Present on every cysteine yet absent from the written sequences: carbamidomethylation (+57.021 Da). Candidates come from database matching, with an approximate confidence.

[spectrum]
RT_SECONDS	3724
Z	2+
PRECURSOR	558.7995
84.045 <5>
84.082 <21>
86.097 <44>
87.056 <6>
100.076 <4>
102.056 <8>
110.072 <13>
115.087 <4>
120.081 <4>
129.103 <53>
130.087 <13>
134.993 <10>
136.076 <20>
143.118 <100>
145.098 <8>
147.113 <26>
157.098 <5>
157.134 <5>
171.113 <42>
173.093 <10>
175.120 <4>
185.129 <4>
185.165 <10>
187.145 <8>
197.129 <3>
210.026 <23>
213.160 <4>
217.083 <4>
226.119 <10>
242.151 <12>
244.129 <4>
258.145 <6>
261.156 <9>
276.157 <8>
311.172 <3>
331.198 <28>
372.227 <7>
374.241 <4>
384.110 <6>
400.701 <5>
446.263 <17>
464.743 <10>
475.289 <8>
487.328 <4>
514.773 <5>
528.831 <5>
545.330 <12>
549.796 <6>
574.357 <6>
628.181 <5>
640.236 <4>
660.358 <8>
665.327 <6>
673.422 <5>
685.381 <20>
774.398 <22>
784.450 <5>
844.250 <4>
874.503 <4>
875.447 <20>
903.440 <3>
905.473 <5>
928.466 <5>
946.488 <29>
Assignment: GIATNDVGIQ[+0.9840]K, almost certain, 99%
Mods: deamidation on Q10 | Elemental formula: C47H81N13O18 | Explained intensity: 63% | Bond coverage: 8 of 10 | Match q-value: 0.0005 | Protein's organism: Mus musculus | Observed mass: 1115.584 Da
Identified fragments: a2 at 143.118, y1-H2O at 129.103, L/I immonium at 86.097, b2 at 171.113, y9 at 946.488, y1 at 147.113, y7 at 774.398, K-NH3 immonium at 84.082, y8 at 875.447, y4 at 446.263, y1-NH3 at 130.087, b3 at 242.151, y5 at 545.330, int(AT) at 173.093, y9-H2O(2+) at 464.743, int(AT-CO) at 145.098, y6 at 660.358, y2 at 276.157, y2-H2O at 258.145, prec-H2O(2+) at 549.796, N immonium at 87.056, int(VG) at 157.098, y9-H2O at 928.466, int(IA-CO) at 157.134, int(IA) at 185.129

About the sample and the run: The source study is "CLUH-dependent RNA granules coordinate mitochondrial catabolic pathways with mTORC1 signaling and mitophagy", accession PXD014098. Sample source (organism): Mus musculus. Proteins extracted in 4% SDS, acetone precipitated, reduced/alkylated, LysC/trypsin digested, SDB-RPS StageTip desalted; Easy nLC 1000 with 50 cm C18 column, 240 min gradient, Q Exactive Plus DDA top10 HCD; MaxQuant LFQ. Sample conditions: material: primary hepatocytes; genotype: liver-specific Cluh knockout. Proteolysis: trypsin. Fragmented using HCD.